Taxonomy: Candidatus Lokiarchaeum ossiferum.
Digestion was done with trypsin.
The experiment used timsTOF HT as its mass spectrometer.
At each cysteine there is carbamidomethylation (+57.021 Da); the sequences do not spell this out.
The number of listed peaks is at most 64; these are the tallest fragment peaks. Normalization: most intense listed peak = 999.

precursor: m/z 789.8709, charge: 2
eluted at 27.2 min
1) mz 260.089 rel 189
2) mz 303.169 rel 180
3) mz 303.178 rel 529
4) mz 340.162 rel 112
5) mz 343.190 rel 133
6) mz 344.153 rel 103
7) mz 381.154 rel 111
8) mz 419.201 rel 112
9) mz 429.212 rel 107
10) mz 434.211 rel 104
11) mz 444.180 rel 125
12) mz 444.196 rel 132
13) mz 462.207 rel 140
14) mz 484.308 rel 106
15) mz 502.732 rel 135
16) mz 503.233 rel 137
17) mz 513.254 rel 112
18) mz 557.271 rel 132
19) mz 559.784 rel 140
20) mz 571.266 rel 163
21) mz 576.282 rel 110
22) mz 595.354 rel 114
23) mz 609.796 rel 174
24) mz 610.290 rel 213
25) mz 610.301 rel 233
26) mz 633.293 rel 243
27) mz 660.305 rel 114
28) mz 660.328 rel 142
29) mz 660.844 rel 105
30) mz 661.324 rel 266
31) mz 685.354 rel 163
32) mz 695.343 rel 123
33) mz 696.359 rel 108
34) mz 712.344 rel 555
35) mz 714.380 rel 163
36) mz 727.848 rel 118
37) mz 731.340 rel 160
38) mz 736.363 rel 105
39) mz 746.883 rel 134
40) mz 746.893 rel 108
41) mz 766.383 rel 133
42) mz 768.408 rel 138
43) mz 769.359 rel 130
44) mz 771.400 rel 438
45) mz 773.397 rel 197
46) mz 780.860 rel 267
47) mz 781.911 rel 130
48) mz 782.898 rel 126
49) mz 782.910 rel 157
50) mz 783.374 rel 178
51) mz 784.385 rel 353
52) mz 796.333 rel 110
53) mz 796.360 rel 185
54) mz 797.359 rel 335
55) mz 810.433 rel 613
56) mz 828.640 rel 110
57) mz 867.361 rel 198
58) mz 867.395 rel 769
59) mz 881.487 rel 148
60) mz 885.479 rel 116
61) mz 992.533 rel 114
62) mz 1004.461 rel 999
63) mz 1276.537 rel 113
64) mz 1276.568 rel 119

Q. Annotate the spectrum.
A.
- y2, 303.178
- y5, 633.293
- y6, 796.360
- y7, 867.395
- y8, 1004.461
- y8^2, 502.732
- y10^2, 609.796
- y11^2, 660.328
- b5, 462.207
- b7, 712.344
- b8, 783.374
- b12, 1276.568
- b5-H2O, 444.196
- b6-H2O, 557.271
- a5, 434.211
- prec-H2O^2, 780.860
- y8^2 iso1, 503.233
- y10^2 iso1, 610.301

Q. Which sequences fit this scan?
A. GAMTTIHAYTNDQR [0.99]

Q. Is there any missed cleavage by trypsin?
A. None were missed.

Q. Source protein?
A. glyceraldehyde-3-phosphate dehydrogenase (NAD(P)(+)) (phosphorylating) (NEF87_004364, A0ABY6HZS9), residues 175 to 188.